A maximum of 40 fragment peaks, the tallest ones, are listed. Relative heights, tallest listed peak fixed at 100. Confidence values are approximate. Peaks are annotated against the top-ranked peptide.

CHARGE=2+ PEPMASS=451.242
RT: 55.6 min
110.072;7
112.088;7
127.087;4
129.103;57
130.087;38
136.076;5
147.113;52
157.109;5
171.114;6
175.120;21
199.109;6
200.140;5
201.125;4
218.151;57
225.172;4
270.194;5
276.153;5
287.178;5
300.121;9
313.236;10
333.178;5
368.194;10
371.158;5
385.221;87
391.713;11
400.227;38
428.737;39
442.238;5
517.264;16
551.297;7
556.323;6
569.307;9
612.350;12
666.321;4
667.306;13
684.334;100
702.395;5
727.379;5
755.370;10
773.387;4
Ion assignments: 147.113 [y1 +K] | 218.151 [y2 +A] | 333.178 [y3 +D] | 517.264 [y5 +PS] | 270.194 [b2 +RL] | 385.221 [b3 +D] | 569.307 [b5 +PS] | 684.334 [b6 +D] | 755.370 [b7 +A] | 129.103 [y1-18] | 130.087 [y1-17] | 200.140 [y2-18] | 201.125 [y2-17] | 368.194 [b3-17] | 551.297 [b5-18] | 276.153 [b5-18^2+] | 666.321 [b6-18] | 667.306 [b6-17] | 727.379 [a7] | 442.238 [prec-18^2+] | 300.121 [int. DPS] | 371.158 [int. PSDA] | 112.088 [immonium R-17]
Interpretation: RLDPSDAK, probability 99%
PTMs: none
Calculated monoisotopic mass: 900.4665 Da
Matched intensity: 73%
Backbone bonds with an ion: 5 of 7
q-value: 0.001
Measured neutral mass: 900.469 Da

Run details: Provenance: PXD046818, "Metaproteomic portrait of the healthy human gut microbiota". The sample: organism: human gut metagenome; material: feces; clinical group: healthy. Protease used: trypsin. Fragmentation was carried out by HCD, with orbitrap as the instrument.